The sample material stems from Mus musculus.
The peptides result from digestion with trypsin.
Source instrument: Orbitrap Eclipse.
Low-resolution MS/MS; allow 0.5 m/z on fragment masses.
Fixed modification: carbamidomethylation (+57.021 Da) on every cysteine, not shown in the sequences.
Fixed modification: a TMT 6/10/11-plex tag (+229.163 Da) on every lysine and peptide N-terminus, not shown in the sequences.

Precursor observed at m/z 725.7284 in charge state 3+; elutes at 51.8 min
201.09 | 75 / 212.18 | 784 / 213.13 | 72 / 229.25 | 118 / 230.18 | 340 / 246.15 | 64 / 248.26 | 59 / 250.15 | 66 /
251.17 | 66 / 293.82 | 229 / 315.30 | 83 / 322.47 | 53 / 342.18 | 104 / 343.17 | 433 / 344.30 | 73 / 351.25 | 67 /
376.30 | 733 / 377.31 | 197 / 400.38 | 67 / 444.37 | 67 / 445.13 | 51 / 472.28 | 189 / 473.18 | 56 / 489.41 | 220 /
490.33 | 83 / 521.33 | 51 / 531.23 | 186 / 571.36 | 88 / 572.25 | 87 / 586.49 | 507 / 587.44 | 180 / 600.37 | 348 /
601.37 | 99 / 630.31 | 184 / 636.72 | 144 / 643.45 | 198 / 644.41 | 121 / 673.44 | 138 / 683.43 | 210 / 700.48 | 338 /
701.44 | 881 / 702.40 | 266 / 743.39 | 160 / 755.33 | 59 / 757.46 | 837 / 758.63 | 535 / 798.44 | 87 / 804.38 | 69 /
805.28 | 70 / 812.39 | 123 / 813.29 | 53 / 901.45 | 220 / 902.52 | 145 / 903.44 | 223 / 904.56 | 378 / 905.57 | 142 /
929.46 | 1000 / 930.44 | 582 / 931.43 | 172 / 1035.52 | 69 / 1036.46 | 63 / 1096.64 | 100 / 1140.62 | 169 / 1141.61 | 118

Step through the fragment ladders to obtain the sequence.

The neutral mass is 2174.163 Da for the 3+ precursor at m/z 725.7284.

y series (read from the C-terminus; start 19.018, water plus a proton):
y1 376.30: +357.28 = K(+229.16)
y2 489.41: +113.11 = L/I
y3 586.49: +97.08 = P
y4 643.45: +56.96 = G
y5 700.48: +57.03 = G
y6 757.46: +56.98 = G
y7 904.56: +147.10 = F
y8 1035.52: +130.96 = M
Gap between the last y ion and the whole peptide (MH+): 1139.65 = a gap, left open

b series | from N-terminus | start H+ (1.007):
b1 343.17: +342.16 = L/I with the terminal +229.16
b2 472.28: +129.11 = E
b3 600.37: +128.09 = Q
b4 701.44: +101.07 = T
b5 798.44: +97.00 = P
b6 929.46: +131.02 = M
b8 1140.62: +211.16 = possibly N + P

What the steps support is LEQTPM{211.16}MFGGGPLK; they leave the rest open. I and L are not distinguished.

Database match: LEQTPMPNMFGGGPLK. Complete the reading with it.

211.16 Da is PN, whose residues add up to 211.096.
Whole peptide: calculated 2174.163 Da, measured 2174.163.

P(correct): 99%
Marked peaks:
376.30,y1
489.41,y2
586.49,y3
293.82,y3++
643.45,y4
322.47,y4++
700.48,y5
757.46,y6
904.56,y7
1035.52,y8
343.17,b1
472.28,b2
600.37,b3
701.44,b4
798.44,b5
929.46,b6
1140.62,b8
636.72,b9++
315.30,a1
444.37,a2
673.44,a4
683.43,b4-H2O or y5-NH3
377.31,y1 isotope
473.18,b2 isotope
490.33,y2 isotope
587.44,y3 isotope
601.37,b3 isotope
702.40,b4 isotope
758.63,y6 isotope
905.57,y7 isotope
930.44,b6 isotope
1141.61,b8 isotope